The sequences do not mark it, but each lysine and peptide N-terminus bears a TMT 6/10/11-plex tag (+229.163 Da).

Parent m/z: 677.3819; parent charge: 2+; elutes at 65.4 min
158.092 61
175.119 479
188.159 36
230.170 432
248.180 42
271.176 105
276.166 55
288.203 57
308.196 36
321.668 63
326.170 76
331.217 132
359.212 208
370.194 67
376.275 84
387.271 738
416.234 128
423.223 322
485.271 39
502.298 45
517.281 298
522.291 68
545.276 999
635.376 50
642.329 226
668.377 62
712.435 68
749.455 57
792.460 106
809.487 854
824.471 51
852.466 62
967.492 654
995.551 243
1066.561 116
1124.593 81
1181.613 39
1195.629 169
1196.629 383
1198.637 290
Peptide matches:
1) EGEPPIDVLR, confident, 99%
Modified residues: only the fixed ones; Elemental formula: C57[13C]4H101N14[15N]O19; Mass error: -0.8 ppm; Bond coverage: 9 of 9; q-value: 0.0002
Matched peaks:
ion	m/z
b3	545.276
y7	809.487
y3	387.271
b7	967.492
y1	175.119
cleaved tag	230.170
int(PPID)	423.223
a3	517.281
y9	995.551
b4	642.329
b1	359.212
a1	331.217
b2	416.234
b8	1066.561
y7-NH3	792.460
y2-NH3	271.176
int(PID)	326.170
y6	712.435
int(PPIDV)	522.291
b6	852.466
p-H2O++	668.377
y1-NH3	158.092
y2	288.203
a6	824.471
int(PPIDVL)	635.376
y4	502.298
y4-NH3	485.271
y5++	308.196

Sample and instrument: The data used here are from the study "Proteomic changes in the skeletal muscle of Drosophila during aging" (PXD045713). The sample was taken from Drosophila melanogaster. The sample: run type: fraction series; strain: w1118; material: thorax (skeletal muscle), male; mixed conditions: age 1 week and 8 weeks; fraction: 1. The protease used was trypsin. Spectra were acquired by HCD fragmentation; the instrument was Orbitrap Fusion.